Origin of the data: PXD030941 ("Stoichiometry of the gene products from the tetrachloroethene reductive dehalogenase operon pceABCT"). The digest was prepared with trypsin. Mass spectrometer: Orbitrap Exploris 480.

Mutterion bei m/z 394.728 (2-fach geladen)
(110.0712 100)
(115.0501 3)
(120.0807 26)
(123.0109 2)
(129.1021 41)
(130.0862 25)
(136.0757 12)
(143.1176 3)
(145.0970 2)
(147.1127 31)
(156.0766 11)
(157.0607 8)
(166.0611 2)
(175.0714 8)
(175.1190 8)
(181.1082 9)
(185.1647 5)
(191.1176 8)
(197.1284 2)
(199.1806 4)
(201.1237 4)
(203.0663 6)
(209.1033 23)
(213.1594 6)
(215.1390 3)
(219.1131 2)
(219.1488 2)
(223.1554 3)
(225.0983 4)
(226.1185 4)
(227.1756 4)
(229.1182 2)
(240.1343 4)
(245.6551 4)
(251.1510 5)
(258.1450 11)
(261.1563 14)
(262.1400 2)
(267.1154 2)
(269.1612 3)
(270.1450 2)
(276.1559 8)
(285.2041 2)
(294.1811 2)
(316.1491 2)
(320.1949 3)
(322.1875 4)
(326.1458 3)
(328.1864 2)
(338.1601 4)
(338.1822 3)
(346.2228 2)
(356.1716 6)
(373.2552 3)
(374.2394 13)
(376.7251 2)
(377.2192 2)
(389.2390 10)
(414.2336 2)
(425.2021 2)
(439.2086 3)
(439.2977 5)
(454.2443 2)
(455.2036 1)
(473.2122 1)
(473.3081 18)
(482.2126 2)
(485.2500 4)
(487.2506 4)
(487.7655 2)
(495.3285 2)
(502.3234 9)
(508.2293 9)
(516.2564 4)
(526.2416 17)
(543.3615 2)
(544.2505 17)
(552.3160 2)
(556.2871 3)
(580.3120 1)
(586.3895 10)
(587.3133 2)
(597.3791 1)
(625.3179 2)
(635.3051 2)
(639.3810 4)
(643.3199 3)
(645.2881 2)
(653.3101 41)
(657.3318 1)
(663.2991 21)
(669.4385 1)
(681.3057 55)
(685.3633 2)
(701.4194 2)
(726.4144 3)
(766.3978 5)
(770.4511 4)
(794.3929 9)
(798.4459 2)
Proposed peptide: SDIVLNK, secure, 99%
Modifications: none | Elemental formula: C34H61N9O12 | Calculated mass: 787.4440 Da | Matched intensity: 22% | Backbone bonds with an ion: 6 of 6 | Termini: one end was not made by the enzyme | Residues the ladder does not order: none
Peak labels:
- y1, 147.1127
- y2, 261.1563
- y3, 374.2394
- y4, 473.3081
- y5, 586.3895
- y6, 701.4194
- b2, 203.0663
- b3, 316.1491
- y1-H2O, 129.1021
- y1-NH3, 130.0862
- b6-NH3, 625.3179
- a2, 175.0714